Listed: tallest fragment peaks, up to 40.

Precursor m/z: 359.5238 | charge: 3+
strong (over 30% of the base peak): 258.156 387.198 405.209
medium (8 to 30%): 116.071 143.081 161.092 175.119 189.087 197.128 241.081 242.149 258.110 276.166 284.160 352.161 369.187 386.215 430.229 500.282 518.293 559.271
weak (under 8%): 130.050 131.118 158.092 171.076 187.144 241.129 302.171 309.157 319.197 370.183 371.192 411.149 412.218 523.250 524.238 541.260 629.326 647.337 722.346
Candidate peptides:
- STLQEIETR, probability 0.99
Molecular formula: C44H77N13O18 | Theoretical neutral mass: 1075.5510 Da | Precursor error: -1.3 ppm | Backbone bonds with an ion: 7 of 8 | Protein match: Ephexin-1 (NGEF, Q8N5V2) | Residues: 186-194 | Neutral mass: 1075.550 Da
Marked peaks: 175.119 [y1]; 276.166 [y2]; 405.209 [y3]; 518.293 [y4]; 647.337 [y5]; 189.087 [b2]; 302.171 [b3]; 430.229 [b4]; 559.271 [b5]; 158.092 [y1-NH3]; 258.156 [y2-H2O]; 387.198 [y3-H2O]; 500.282 [y4-H2O]; 629.326 [y5-H2O]; 171.076 [b2-H2O]; 284.160 [b3-H2O]; 412.218 [b4-H2O]; 541.260 [b5-H2O]; 161.092 [a2]; 242.149 [int(LQ)]; 258.110 [int(QE)]; 371.192 [int(LQE)]

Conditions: The sample analysed here came from Homo sapiens. Protein cleavage by trypsin. The peptide ions were fragmented by HCD.